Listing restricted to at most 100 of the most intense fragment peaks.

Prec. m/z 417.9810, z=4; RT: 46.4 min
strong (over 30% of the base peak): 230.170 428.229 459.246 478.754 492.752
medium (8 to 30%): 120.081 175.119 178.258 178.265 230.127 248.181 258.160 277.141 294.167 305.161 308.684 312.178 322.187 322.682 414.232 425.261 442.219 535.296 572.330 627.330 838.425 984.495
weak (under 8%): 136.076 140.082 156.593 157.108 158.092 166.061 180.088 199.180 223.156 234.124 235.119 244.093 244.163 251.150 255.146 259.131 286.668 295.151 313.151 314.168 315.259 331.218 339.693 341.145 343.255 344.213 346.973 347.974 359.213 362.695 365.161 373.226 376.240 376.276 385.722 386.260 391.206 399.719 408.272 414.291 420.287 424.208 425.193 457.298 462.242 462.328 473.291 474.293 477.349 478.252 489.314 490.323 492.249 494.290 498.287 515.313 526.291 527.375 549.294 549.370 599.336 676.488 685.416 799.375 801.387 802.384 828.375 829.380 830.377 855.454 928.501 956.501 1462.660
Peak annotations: y2 +RF (322.187), y3 +H (459.246), y3 2+ (230.127), y4 +L (572.330), y4 2+ (286.668), y5 +L (685.416), y8 +GGE (928.501), b1 +(tmt)-E (359.213), b2 +R (515.313), b2 2+ (258.160), b3 2+ +E (322.682), b5 2+ +PG (399.719), b6 +G (855.454), b6 2+ (428.229), b7 +E (984.495), b7 2+ (492.752), b8 2+ +L (549.294), y2-NH3 (305.161), y3-NH3 (442.219), b2-NH3 (498.287), b3-NH3 (627.330), b3-NH3 2+ (314.168), b4-NH3 2+ (362.695), b5-NH3 2+ (391.206), b6-NH3 (838.425), a1 (331.218), a7 (956.501), internal-LH-CO (223.156), internal-GGE (244.093), internal-LH (251.150), internal-HR (294.167), internal-EPGG (341.145), immonium F (120.081), cleaved tag (230.170)
Proposed peptides:
1. (tmt)-EREPGGELLHRF - very high, 99%
Mods: a TMT 6/10/11-plex tag on the N-terminus
Formula: C71[13C]4H118N21[15N]O21
Calculated mass: 1667.8946 Da
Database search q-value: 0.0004
Observed mass: 1667.895 Da

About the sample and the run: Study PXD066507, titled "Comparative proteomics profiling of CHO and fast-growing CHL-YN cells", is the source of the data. The sample comes from Cricetulus griseus. Sample conditions: tmt channels: CHO-K1-IgG cells, CHL-YN-IgG cells, lung tissue (triplicates); fraction: 23. Digestion was done with trypsin. Tandem mass spectra were obtained on Orbitrap Fusion Lumos by means of HCD fragmentation.